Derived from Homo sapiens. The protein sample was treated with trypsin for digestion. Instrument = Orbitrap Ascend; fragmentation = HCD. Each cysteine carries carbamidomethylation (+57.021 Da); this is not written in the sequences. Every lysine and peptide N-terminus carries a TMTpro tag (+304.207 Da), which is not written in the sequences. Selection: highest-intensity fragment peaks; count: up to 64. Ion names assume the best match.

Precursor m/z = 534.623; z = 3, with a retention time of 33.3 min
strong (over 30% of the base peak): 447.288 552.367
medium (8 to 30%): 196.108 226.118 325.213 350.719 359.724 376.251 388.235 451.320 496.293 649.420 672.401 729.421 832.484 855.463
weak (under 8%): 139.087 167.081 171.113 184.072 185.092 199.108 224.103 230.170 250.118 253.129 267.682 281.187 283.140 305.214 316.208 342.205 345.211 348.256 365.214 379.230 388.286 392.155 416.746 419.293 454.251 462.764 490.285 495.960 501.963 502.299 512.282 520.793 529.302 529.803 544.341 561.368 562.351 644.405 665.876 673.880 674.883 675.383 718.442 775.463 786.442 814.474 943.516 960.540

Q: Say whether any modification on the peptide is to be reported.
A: Yes, the peptide is modified: phosphorylation on S7.

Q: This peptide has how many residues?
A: Peptide length = 10 residues.

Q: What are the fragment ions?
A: 451.32 [y1] | 552.37 [y2] | 649.42 [y3] | 325.21 [y3++] | 376.25 [b1] | 447.29 [b2] | 544.34 [b3] | 672.40 [b4] | 729.42 [b5] | 786.44 [b6] | 267.68 [y2-H2O++] | 316.21 [y3-H2O++] | 718.44 [y4-H3PO4] | 359.72 [y4-H3PO4++] | 775.46 [y5-H3PO4] | 388.24 [y5-H3PO4++] | 832.48 [y6-H3PO4] | 416.75 [y6-H3PO4++] | 960.54 [y7-H3PO4] | 529.30 [y8-H3PO4++] | 855.46 [b7-H3PO4] | 348.26 [a1] | 419.29 [a2] | 644.41 [a4] | 501.96 [prec-H3PO4+++] | 171.11 [internal-PT-CO] | 199.11 [internal-PT] | 226.12 [internal-PQ] | 283.14 [internal-PQG] | 305.21 [cleaved tag] | 502.30 [prec-H3PO4+++ M+1] | 529.80 [y8-H3PO4++ M+1]

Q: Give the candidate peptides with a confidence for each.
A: {"AAPQGGS(+79.97)PTK": 0.99}

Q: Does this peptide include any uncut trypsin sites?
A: The peptide contains none.

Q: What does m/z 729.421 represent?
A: Peak m/z 729.421 -> b5: the first 5 residues (AAPQG), charge 1+.

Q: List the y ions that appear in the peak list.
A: y1, y2 and y3.

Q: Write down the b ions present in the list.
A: b1, b2, b3, b4, b5 and b6.